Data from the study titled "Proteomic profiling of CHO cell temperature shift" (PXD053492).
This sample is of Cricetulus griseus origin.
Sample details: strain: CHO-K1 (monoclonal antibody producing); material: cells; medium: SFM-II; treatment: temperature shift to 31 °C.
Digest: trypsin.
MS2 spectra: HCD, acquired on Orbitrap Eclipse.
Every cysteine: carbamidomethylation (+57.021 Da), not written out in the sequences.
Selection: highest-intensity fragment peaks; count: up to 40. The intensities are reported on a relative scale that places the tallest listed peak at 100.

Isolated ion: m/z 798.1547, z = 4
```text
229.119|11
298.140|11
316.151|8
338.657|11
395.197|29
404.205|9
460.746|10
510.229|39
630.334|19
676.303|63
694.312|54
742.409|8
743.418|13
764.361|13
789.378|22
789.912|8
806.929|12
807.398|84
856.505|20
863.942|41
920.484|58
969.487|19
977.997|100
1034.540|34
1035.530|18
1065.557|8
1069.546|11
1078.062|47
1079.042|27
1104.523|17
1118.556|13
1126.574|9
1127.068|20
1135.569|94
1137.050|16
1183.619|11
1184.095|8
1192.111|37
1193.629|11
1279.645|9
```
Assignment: HAVSDPSILDSLDLNENEREVLINNINR
Estimated confidence: very strong, 99%
Precursor error: -5.2 ppm
Intensity explained: 89%
Bond coverage: 14 of 27
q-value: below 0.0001
Protein's organism: Cricetulus griseus
Neutral mass: 3188.590 Da
Assigned peaks:
* 977.997 = y(16)^2
* 1135.569 = y(19)^2
* 807.398 = b(8)
* 676.303 = b(7)-H2O
* 920.484 = b(9)
* 694.312 = b(7)
* 1078.062 = y(18)^2
* 863.942 = y(14)^2
* 510.229 = b(5)
* 1192.111 = y(20)^2
* 1034.540 = y(17)^2
* 395.197 = b(4)
* 789.378 = b(15)^2
* 856.505 = y(7)
* 1127.068 = y(19)-NH3^2
* 630.334 = y(5)
* 969.487 = y(16)-NH3^2
* 1035.530 = b(10)
* 1104.523 = b(11)-H2O
* 743.418 = y(6)
* 806.929 = y(13)^2
* 1069.546 = y(18)-NH3^2
* 1183.619 = y(20)-NH3^2
* 298.140 = int(LDS-H2O)
* 229.119 = int(LD)
* 338.657 = b(7)-H2O^2
* 460.746 = b(9)^2
* 404.205 = b(8)^2
* 1126.574 = y(19)-H2O^2
* 316.151 = int(LDS)
* 742.409 = y(12)^2